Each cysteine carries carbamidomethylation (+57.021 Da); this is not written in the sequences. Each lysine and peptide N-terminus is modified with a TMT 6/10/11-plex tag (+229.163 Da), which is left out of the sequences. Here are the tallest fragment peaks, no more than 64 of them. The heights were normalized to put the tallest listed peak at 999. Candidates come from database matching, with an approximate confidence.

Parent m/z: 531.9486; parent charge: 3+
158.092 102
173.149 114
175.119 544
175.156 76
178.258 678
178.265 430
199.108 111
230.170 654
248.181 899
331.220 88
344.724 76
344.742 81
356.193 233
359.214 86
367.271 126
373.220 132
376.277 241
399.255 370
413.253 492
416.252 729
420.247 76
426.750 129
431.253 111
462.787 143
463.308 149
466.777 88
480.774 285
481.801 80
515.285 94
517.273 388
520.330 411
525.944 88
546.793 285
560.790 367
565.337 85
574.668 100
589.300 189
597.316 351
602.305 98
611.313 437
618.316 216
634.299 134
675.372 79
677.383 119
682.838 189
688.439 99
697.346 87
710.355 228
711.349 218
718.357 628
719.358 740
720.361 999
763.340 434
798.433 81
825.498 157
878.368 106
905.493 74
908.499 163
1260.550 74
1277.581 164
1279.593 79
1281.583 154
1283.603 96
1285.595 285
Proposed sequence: EKDECTPTR (0.99)
Modifications: only the fixed ones
Elemental formula: C60[13C]8H114N16[15N]2O23S
Calculated monoisotopic mass: 1592.8234 Da
Matched intensity: 30%
Bonds covered: 7 of 8
Neutral mass: 1592.824 Da
Order not shown by the fragments: P7-T8
Ion assignments: [(158.092, "y(1)-NH3+"), (175.119, "y(1)+"), (230.170, "intact tag"), (331.220, "a(1)+"), (356.193, "y(3)-NH3+"), (359.214, "b(1)+"), (373.220, "y(3)+"), (416.252, "b(3)++"), (480.774, "b(4)++"), (525.944, "p-H2O+++"), (560.790, "b(5)++"), (602.305, "b(6)-H2O++"), (611.313, "b(6)++"), (618.316, "y(8)++"), (634.299, "y(5)+"), (763.340, "y(6)+"), (878.368, "y(7)+")]

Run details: The sample originates from Cricetulus griseus. The study compares the proteomes of antibody-producing Chinese hamster lung (CHL-YN) cells, antibody-producing CHO-K1 cells and Chinese hamster lung tissue. The aim is to find which features of the fast-growing CHL-YN host come from the tissue and which are unique to the cell line. Biological triplicates of each group were TMT10plex-labelled, pooled and fractionated into 24 fractions, so each run holds all groups. Protease: trypsin. Recorded with HCD fragmentation (instrument: Orbitrap Fusion Lumos).